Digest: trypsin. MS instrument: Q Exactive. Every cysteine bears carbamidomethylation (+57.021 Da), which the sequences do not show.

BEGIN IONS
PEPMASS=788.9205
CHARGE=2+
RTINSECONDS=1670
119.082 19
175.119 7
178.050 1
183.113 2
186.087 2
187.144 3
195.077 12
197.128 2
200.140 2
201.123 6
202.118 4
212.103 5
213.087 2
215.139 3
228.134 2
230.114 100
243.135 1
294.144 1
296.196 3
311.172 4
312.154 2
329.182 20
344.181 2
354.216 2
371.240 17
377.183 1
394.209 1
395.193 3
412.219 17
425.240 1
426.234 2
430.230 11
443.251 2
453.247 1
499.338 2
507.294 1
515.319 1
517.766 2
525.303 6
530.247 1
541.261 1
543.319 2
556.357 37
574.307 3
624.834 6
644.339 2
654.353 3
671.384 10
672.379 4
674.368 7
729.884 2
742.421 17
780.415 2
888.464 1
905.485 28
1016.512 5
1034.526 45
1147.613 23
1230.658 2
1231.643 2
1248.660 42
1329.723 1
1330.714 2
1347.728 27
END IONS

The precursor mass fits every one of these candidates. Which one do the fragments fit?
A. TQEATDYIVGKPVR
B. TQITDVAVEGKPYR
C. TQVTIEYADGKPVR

C, TQVTIEYADGKPVR. The number of matched b and y ions is 7 for A, 4 for B and 20 for C.

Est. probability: 0.99
Assignments: 175.12 (y1), 371.24 (y3), 499.34 (y4), 556.36 (y5), 671.38 (y6), 742.42 (y7), 905.49 (y8), 453.25 (y8²⁺), 1034.53 (y9), 517.77 (y9²⁺), 1147.61 (y10), 574.31 (y10²⁺), 1248.66 (y11), 624.83 (y11²⁺), 1347.73 (y12), 674.37 (y12²⁺), 230.11 (b2), 329.18 (b3), 430.23 (b4), 543.32 (b5), 354.22 (y3-NH3), 888.46 (y8-NH3), 1016.51 (y9-H2O), 1230.66 (y11-H2O), 1231.64 (y11-NH3), 1329.72 (y12-H2O), 729.88 (y13-NH3²⁺), 212.10 (b2-H2O), 213.09 (b2-NH3), 311.17 (b3-H2O), 312.15 (b3-NH3), 412.22 (b4-H2O), 525.30 (b5-H2O), 654.35 (b6-H2O), 202.12 (a2), 515.32 (a5), 780.42 (prec-NH3²⁺), 183.11 (internal-VT-H2O), 187.14 (internal-TI-CO), 197.13 (internal-PV), 200.14 (internal-QV-CO), 201.12 (internal-VT), 215.14 (internal-TI), 228.13 (internal-QV), 243.14 (internal-IE), 344.18 (internal-TIE), 443.25 (internal-VTIE)